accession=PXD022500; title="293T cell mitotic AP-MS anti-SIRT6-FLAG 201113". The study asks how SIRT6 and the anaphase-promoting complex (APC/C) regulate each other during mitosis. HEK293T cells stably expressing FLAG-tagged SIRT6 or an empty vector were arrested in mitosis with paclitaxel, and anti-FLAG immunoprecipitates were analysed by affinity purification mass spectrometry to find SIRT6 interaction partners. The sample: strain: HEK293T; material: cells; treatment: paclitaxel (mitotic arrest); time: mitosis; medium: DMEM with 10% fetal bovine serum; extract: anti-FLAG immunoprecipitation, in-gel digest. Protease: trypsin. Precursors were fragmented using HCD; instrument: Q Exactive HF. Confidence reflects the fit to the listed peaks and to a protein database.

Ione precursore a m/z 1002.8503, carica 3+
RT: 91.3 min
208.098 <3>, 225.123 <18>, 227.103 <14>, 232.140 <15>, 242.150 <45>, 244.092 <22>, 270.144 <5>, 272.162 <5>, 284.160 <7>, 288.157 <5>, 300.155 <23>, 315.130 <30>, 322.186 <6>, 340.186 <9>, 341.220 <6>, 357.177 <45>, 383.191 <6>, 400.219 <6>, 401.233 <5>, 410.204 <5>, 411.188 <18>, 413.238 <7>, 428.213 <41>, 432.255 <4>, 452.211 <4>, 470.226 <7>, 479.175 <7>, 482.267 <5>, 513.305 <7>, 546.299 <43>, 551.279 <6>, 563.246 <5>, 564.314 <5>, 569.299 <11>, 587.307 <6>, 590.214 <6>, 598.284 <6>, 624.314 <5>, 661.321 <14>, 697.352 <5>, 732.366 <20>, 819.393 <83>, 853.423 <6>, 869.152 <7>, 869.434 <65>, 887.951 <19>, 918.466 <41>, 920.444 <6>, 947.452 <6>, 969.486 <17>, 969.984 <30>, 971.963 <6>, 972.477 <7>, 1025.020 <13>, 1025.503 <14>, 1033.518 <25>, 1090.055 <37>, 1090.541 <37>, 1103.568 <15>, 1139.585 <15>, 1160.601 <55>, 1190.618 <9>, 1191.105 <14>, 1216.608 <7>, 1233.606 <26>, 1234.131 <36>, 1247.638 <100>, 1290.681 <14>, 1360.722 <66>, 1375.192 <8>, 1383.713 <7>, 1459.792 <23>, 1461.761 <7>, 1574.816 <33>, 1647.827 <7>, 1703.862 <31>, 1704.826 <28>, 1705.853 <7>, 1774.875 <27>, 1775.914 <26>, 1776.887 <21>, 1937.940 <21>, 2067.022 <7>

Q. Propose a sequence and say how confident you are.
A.
* IQDALSTVLQYAEDVLSGK[Carbamidomethyl]VSADNTVGR (0.90)

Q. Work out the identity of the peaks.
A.
b2-17: 225.123
y2: 232.140
b2: 242.150
int(QD): 244.092
int(STV-18): 270.144
int(ALS): 272.162
int(STV): 288.157
int(DAL): 300.155
int(QDA): 315.130
int(VLQ): 341.220
b3: 357.177
a4: 400.219
y8^2+: 410.204
b4-17: 411.188
b4: 428.213
y4: 432.255
int(YAED): 479.175
y5: 546.299
y12^2+: 624.314
y6: 661.321
y7: 732.366
y8: 819.393
y17^2+: 887.951
y9: 918.466
y18^2+: 969.486
y18^2+ iso1: 969.984
y19^2+: 1033.518
y20^2+: 1090.055
y10: 1103.568
y21^2+: 1139.585
y11: 1160.601
y23^2+: 1233.606
y12: 1247.638
y13: 1360.722
y14: 1459.792
y15: 1574.816
y16: 1703.862
y17: 1774.875
y18: 1937.940

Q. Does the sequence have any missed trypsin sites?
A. There are none.

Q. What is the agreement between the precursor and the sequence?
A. Error -0.5 ppm vs. calculated m/z 1002.8508.

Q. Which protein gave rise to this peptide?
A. Eukaryotic translation initiation factor 3 subunit F (EIF3F, O00303), residues 279 to 306.